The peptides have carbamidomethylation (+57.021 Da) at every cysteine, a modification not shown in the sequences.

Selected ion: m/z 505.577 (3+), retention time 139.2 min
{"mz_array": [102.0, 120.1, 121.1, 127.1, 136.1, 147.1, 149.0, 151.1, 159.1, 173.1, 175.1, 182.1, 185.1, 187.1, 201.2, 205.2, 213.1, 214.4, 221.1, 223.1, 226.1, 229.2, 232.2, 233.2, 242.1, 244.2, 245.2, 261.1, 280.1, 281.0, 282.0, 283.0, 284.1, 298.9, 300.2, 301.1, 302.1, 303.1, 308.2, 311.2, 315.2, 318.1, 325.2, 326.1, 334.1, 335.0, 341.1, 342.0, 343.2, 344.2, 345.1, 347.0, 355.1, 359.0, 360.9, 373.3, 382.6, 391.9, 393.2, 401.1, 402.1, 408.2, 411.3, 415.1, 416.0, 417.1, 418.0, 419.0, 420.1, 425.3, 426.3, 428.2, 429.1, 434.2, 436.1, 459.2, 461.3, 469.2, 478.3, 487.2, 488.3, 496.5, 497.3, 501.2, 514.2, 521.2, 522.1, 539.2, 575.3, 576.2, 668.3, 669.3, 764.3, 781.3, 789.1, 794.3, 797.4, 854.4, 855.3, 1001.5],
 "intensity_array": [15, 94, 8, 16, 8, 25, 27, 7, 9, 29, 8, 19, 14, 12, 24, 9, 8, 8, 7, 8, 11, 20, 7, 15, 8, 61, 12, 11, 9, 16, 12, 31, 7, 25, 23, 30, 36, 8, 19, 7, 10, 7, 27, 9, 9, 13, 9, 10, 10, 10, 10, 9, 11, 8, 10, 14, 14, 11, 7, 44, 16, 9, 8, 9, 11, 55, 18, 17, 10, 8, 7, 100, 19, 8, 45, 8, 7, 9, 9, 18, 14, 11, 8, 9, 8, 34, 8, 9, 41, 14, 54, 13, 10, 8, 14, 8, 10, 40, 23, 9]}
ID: GDEVIFGEFSW(+3.99)PK
Probability: 90%
Also possible: nothing close
PTMs: oxidation to kynurenine on W11
Calculated mass: 1513.7089 Da
Bond coverage: 11 of 12
From protein: Parafibromin (Cdc73, Q8JZM7)
Position in protein: 22-34
Protein's organism: Mus musculus
Precursor neutral mass: 1513.709 Da
Order taken from the database: G1-D2
Ions assigned:
- 120.1: immonium F
- 147.1: y1
- 173.1: b2
- 226.1: y2-H2O
- 244.2: y2
- 302.1: b3
- 401.1: b4
- 402.1: b4 isotope
- 434.2: y3
- 501.2: y8^2
- 514.2: b5
- 521.2: y4
- 522.1: y4 isotope
- 668.3: y5
- 669.3: y5 isotope
- 797.4: y6
- 854.4: y7
- 855.3: y7 isotope
- 1001.5: y8

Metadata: This sample is of Mus musculus origin. The proteins were cleaved with trypsin. Peptide fragmentation: HCD. Fragment m/z values are accurate only to about 0.5.